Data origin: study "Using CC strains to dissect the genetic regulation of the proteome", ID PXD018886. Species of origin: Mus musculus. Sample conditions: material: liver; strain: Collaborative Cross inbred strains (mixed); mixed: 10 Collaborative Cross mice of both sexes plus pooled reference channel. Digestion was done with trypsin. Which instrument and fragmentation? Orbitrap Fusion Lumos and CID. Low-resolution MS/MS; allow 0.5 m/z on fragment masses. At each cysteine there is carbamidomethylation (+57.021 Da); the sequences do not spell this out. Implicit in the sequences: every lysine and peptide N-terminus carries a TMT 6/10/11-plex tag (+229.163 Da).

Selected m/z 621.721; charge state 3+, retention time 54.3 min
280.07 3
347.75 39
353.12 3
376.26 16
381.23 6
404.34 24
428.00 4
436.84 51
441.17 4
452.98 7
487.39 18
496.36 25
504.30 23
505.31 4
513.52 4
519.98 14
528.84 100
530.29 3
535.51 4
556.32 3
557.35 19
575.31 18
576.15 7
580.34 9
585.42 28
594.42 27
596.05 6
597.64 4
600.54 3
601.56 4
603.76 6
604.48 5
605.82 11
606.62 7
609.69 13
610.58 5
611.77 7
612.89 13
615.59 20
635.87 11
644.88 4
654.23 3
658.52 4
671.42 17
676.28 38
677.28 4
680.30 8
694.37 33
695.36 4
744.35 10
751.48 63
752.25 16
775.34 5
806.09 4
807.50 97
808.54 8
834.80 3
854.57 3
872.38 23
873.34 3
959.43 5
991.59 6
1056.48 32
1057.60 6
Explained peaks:
376.26,y1 +K
504.30,y2 +Q
575.31,y3 +A
676.28,y4 +T
775.34,y5 +V
872.38,y6 +P
436.84,y6(2+)
959.43,y7 +S
1056.48,y8 +P
528.84,y8(2+)
557.35,b3 +ITI
694.37,b4 +H
347.75,b4(2+)
807.50,b5 +L
404.34,b5(2+)
452.98,b6(2+) +P
991.59,b7 +S
496.36,b7(2+)
594.42,b9(2+) +PV
680.30,b11(2+) +TA
744.35,b12(2+) +Q
519.98,y8-H2O(2+)
487.39,b7-H2O(2+)
635.87,b10-H2O(2+)
671.42,b11-H2O(2+)
585.42,y9(2+) or b9-H2O(2+)
505.31,y2 13C
576.15,y3 13C
677.28,y4 13C
695.36,b4 13C
808.54,b5 13C
873.34,y6 13C
1057.60,y8 13C
Top candidate: ITIHLPSPVTAQK (99%)
Modifications: only the fixed ones
Matched intensity: 75%
Backbone bonds with an ion: 10 of 12
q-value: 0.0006
Protein's organism: Mus musculus